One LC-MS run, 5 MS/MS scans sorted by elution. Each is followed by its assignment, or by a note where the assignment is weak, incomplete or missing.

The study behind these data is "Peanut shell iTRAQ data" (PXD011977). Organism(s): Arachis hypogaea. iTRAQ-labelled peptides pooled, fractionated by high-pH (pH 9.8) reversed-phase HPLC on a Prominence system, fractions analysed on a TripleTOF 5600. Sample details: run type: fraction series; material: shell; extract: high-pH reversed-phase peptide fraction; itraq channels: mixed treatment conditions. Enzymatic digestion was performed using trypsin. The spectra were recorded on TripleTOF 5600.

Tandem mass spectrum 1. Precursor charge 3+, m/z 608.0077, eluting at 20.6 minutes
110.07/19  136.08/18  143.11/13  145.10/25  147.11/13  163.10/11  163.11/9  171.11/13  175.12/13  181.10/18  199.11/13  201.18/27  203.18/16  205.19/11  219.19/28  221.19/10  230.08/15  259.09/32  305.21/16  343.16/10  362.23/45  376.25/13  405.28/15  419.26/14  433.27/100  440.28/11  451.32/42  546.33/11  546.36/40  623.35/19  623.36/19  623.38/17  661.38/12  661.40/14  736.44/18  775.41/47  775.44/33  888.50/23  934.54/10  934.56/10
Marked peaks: y1+ at 451.32, y3+ at 623.36, y4+ at 736.44, y5++ at 419.26, y6+ at 934.56, b1+ at 362.23, b2+ at 433.27, b3+ at 546.36, b4+ at 661.38, b5+ at 775.44, b6+ at 888.50, a2+ at 405.28, internal LG at 171.11, internal PT-H2O at 181.10, internal PT at 199.11, internal N(+0.98)N at 230.08, internal IN(+0.98)N at 343.16, tag ion at 305.21
Top candidate: (+304.21)-GAIN(+0.98)NLPTLGDK(+304.21) (confidence 90%) / (+304.21)-GAINN(+0.98)LPTLGDK(+304.21) (confidence 10%)
Localization is not certain.
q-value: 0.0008

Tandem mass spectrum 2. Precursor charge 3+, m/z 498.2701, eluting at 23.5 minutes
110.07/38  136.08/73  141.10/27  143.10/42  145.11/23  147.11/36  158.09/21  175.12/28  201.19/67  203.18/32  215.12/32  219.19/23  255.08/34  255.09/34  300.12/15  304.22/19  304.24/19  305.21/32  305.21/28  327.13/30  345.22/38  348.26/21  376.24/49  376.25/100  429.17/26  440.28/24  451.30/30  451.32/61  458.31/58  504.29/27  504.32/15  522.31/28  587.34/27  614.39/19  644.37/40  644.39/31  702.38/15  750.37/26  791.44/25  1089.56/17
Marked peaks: y1+ at 175.12, y3+ at 345.22, y4+ at 458.31, y6+ at 644.37, y7+ at 791.44, b1+ at 376.25, b3+ at 587.34, b4+ at 702.38, y1-NH3+ at 158.09, internal PNN(+0.98) at 327.13, tag ion at 305.21
Top candidate: (+304.21)-APNN(+0.98)FGEIIGR (confidence 35%) / (+304.21)-APNNFGEIIGR at M+1 (confidence 35%) / (+304.21)-APN(+0.98)NFGEIIGR (confidence 20%)
The extra dalton could be deamidation or an isotope peak.

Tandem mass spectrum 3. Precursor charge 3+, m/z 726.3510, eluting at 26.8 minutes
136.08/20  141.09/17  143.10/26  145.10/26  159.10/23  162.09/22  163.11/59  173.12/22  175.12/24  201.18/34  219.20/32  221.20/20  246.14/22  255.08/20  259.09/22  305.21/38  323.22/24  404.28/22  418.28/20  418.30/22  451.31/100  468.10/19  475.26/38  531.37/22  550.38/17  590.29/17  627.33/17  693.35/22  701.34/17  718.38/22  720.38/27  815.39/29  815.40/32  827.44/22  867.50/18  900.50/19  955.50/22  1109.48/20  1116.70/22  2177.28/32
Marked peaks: y1+ at 175.12, y5+ at 627.33, y7+ at 827.44, y8+ at 955.50, b3+ at 693.35, b7+ at 1109.48, parent-H2O+++ at 720.38, tag ion at 305.21
Top candidate: (+304.21)-SWN(+0.98)DVSDIQSLHSLDR (confidence 85%) / anything else (confidence 15%)
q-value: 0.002

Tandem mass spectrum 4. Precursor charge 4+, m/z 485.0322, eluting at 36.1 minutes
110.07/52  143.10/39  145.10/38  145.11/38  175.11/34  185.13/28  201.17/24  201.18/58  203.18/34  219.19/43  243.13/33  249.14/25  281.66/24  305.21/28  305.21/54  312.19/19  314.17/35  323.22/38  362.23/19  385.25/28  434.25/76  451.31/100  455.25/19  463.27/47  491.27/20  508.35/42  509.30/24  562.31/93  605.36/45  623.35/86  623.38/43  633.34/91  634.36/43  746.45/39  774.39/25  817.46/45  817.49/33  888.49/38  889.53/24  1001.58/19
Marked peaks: y1+ at 451.31, y2+ at 508.35, y3+ at 623.38, y3++ at 312.19, b1+ at 434.25, b2+ at 562.31, b3+ at 633.34, b4+ at 746.45, b5+ at 817.49, b6+ at 888.49, b7+ at 1001.58, a3+ at 605.36, internal ALE at 314.17, tag ion at 305.21
Top candidate: (+304.21)-EQALAALEAIN(+0.98)GK(+304.21) (confidence 70%) / (+304.21)-EQALAALEAINGK(+304.21) at M+1 (confidence 20%)
The extra dalton could be deamidation or an isotope peak.

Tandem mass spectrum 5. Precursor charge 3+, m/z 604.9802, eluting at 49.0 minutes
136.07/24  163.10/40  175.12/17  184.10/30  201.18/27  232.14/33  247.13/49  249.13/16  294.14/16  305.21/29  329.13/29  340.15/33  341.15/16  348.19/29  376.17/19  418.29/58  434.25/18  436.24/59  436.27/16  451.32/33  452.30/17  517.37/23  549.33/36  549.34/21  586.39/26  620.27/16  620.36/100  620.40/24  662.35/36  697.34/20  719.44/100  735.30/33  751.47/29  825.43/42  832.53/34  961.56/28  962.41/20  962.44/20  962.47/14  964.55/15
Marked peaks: y1+ at 175.12, y2+ at 232.14, y5+ at 620.27, y6+ at 735.30, y9+ at 962.44, b1+ at 418.29, b2+ at 517.37, b4+ at 751.47, b7+ at 964.55, b3-H2O+ at 586.39, b5-H2O+ at 832.53, tag ion at 305.21
Top candidate: (+304.21)-IVSFVGGIDLC(+57.02)DGR at M+1 (confidence 98%)
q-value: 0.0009